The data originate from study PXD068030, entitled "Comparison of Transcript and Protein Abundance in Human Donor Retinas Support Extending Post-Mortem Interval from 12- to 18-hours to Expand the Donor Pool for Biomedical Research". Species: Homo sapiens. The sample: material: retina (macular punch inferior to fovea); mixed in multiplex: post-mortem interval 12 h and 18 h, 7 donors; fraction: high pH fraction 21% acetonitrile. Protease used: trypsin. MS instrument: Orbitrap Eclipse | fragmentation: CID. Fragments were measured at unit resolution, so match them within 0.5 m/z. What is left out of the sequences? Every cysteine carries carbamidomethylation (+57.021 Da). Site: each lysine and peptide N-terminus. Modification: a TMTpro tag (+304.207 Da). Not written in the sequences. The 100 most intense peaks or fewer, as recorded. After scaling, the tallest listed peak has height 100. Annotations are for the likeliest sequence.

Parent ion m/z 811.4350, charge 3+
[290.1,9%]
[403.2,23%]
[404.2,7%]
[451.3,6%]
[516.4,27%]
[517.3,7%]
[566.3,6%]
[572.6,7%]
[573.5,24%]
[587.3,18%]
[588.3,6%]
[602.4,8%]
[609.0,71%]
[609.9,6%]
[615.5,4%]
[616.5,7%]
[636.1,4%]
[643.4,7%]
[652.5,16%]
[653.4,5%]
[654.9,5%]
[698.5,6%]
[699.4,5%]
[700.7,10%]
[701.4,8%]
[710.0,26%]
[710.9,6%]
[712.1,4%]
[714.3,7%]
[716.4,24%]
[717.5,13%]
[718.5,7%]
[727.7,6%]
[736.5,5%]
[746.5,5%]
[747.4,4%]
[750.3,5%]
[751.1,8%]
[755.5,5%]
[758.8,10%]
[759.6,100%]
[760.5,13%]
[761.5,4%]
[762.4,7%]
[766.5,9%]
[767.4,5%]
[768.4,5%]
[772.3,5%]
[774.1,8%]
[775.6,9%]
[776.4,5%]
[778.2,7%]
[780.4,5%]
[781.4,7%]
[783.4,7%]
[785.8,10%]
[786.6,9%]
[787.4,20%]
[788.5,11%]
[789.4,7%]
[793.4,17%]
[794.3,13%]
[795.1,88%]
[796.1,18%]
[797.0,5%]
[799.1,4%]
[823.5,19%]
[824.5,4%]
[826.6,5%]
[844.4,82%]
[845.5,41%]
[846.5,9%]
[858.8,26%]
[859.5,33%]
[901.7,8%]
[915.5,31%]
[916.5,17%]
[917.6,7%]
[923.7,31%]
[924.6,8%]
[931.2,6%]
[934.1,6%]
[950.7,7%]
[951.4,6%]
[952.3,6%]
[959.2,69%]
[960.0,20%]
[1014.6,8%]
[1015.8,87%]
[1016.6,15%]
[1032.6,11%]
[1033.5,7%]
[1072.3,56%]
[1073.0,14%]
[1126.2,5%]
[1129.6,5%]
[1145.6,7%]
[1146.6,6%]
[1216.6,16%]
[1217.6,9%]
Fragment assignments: y2 +DR at 290.1, y3 +L at 403.2, y4 +L at 516.4, y5 +A at 587.3, y6 +E at 716.4, y7 +A at 787.4, y8 +G at 844.4, y9 +A at 915.5, y10 +V at 1014.6, y12²⁺ +SD at 609.0, b3 +ALI at 602.4, b7 at 1032.6, b8 +L at 1145.6, b10²⁺ +AS at 652.5, b11²⁺ +D at 710.0, b12²⁺ +V at 759.6, b13²⁺ +A at 795.1, b16²⁺ +GAE at 923.7, b17²⁺ +A at 959.2, b18²⁺ +L at 1015.8, b19²⁺ +L at 1072.3, b15²⁺ or y17²⁺ at 858.8, y12 or b9 at 1216.6, y3 13C at 404.2, y4 13C at 517.3, y5 13C at 588.3, y8 13C at 845.5, y9 13C at 916.5, b7 13C at 1033.5, b8 13C at 1146.6
Rank 1: ALIN[+0.9840]ADELASDVAGAEALLDR
Match confidence: fairly high
Other possibilities: none in contention
Mods: deamidation on N4; Theoretical neutral mass: 2431.2767 Da; Mass error: +2.7 ppm; Share of listed intensity explained: 62%; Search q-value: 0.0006; Organism: Homo sapiens; Measured neutral mass: 2431.283 Da